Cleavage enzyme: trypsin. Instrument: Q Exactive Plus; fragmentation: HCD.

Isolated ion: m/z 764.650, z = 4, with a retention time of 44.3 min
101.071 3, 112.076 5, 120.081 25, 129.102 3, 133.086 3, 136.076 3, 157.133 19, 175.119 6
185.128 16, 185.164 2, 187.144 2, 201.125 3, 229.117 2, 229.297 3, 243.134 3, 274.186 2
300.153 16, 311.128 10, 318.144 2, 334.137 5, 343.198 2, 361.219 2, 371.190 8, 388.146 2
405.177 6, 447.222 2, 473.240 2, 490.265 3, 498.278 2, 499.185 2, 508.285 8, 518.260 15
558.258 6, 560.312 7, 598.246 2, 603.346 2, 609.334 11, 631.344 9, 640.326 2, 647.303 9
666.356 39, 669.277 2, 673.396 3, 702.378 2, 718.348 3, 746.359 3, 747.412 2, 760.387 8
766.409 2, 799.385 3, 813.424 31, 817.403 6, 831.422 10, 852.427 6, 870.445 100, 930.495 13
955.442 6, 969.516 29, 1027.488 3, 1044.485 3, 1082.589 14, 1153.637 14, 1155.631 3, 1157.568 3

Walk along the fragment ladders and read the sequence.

Precursor: m/z 764.650; charge: 4+; neutral mass: 3054.571 Da.

The y series goes from the C-terminus, and its starting value is water plus a proton (19.018):
y1 175.119: +156.101 = R
y2 274.186: +99.067 = V
y3 361.219: +87.033 = S
y4 508.285: +147.066 = F
y5 609.334: +101.049 = T
y6 666.356: +57.022 = G
y7 813.424: +147.068 = F
y8 870.445: +57.021 = G
y9 969.516: +99.071 = V
y10 1082.589: +113.073 = L/I
y11 1153.637: +71.048 = A
From the last y ion to the whole peptide (MH+): 1901.94 = a gap (residues unknown)

b series, reading in from the N-terminus, initial value a proton (1.007):
b2 185.128: +184.121 = possibly A + L/I
b3 300.153: +115.025 = D
b4 371.190: +71.037 = A
b5 518.260: +147.070 = F
b6 631.344: +113.084 = L/I
b7 760.387: +129.043 = E
b8 831.422: +71.035 = A
b9 930.495: +99.073 = V

Given the precursor mass, the b ion at 930.495 and the y ion at 1153.637 break bonds that are 972.45 apart: a gap (residues unknown)

Reading, N- to C-terminus: [184.121]DAFLEAV[972.45]ALVGFGTFSVR (unresolved stretches are given as masses). Each L may be isoleucine.

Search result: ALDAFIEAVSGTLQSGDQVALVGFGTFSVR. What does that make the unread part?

- AL: calculated 184.121, observed 184.121
- SGTLQSGDQV: calculated 972.451, observed 972.45
Its calculated mass is 3054.566 Da, and the precursor gives 3054.571.

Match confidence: 99%
Assigned peaks:
175.12 → y1
274.19 → y2
361.22 → y3
508.29 → y4
609.33 → y5
666.36 → y6
813.42 → y7
870.45 → y8
969.52 → y9
1082.59 → y10
1153.64 → y11
185.13 → b2
300.15 → b3
371.19 → b4
518.26 → b5
631.34 → b6
760.39 → b7
831.42 → b8
930.50 → b9
852.43 → y8-18
157.13 → a2
343.20 → a4
490.27 → a5
603.35 → a6
201.13 → int(LD-28)
229.12 → int(LD)
243.13 → int(IE)
334.14 → int(DAF)
388.15 → int(QSGD)
447.22 → int(LDAF)
101.07 → imm(Q)
120.08 → imm(F)